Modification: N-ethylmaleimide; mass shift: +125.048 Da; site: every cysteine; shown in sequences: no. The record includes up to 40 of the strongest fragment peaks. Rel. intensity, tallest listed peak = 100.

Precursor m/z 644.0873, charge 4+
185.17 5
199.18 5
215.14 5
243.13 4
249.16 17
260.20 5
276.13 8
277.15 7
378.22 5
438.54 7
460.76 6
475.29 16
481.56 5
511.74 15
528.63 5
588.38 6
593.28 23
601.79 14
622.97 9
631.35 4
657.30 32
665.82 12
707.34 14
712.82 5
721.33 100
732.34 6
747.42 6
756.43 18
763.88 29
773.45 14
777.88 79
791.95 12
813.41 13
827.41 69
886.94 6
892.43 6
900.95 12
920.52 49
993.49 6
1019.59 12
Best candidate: GRFFNREDYQQLVFQGLSQLK, probability 0.99
Elemental formula: C117H177N33O33
Calculated mass: 2572.3187 Da
Error: +0.6 ppm
Share of listed intensity explained: 73%
Bond coverage: 10 of 20
Source protein: DNA-directed RNA polymerase I subunit RPA1 (RpI1, P91875)
Organism: Drosophila melanogaster
Measured neutral mass: 2572.320 Da
Marked peaks: y_2 (260.20), internal FQ (276.13), y_7-18^2+ (378.22), b_10^3+ (438.54), y_8^2+ (460.76), y_4 (475.29), b_8^2+ (511.74), y_5 (588.38), b_9^2+ (593.28), b_10^2+ (657.30), b_11-17^2+ (712.82), b_11^2+ (721.33), y_7-17 (756.43), y_7 (773.45), b_12^2+ (777.88), b_13^2+ (827.41), b_14-17^2+ (892.43), b_14^2+ (900.95), y_8 (920.52), b_16^2+ (993.49), y_9 (1019.59)

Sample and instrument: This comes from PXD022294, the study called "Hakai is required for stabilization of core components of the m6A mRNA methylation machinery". Derived from Drosophila melanogaster. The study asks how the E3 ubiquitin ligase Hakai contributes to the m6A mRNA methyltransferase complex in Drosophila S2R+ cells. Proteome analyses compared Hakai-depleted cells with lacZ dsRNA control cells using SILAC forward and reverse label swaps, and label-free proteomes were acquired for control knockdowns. Peptides were generated by digestion with trypsin. Peptides were fragmented with HCD and the spectra were recorded on Q Exactive Plus.